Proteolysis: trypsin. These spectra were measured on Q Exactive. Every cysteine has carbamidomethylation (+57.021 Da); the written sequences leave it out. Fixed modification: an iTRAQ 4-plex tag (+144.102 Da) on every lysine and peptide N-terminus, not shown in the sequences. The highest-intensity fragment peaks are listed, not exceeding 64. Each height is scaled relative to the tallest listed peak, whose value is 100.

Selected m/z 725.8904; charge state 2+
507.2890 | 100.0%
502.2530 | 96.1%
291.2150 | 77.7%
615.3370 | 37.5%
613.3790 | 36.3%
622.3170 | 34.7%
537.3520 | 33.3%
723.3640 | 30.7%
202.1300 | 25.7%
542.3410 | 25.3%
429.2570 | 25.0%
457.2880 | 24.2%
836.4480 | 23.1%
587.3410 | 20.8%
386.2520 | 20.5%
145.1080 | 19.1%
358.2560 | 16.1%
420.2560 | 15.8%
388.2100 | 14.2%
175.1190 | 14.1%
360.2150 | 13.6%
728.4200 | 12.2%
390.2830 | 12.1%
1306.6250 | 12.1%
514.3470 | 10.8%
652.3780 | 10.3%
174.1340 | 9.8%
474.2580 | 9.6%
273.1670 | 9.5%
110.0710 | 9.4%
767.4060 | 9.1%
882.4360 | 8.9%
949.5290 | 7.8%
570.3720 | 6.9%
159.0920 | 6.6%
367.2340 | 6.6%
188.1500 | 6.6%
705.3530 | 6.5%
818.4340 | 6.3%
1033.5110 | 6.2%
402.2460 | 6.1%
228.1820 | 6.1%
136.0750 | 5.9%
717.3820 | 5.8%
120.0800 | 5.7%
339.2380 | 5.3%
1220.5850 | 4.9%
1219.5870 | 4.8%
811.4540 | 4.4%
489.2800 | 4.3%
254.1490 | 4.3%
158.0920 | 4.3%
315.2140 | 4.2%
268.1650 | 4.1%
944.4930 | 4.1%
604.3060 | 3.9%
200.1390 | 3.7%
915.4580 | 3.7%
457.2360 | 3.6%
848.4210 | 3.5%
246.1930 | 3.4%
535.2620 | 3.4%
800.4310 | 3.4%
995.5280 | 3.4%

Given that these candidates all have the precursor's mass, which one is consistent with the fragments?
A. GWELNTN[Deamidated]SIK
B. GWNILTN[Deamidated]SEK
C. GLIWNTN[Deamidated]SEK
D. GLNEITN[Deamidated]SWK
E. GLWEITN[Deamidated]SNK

B, that is, GWNILTN[Deamidated]SEK.

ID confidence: 99%
Ions assigned:
291.2150 → y1
420.2560 → y2
507.2890 → y3
622.3170 → y4
723.3640 → y5
836.4480 → y6
949.5290 → y7
202.1300 → b1
388.2100 → b2
502.2530 → b3
615.3370 → b4
728.4200 → b5
944.4930 → b7
402.2460 → y2-H2O
489.2800 → y3-H2O
604.3060 → y4-H2O
705.3530 → y5-H2O
818.4340 → y6-H2O
811.4540 → b6-H2O
174.1340 → a1
360.2150 → a2
474.2580 → a3
587.3410 → a4
717.3820 → prec-NH3++
159.0920 → imm. W
145.1080 → intact tag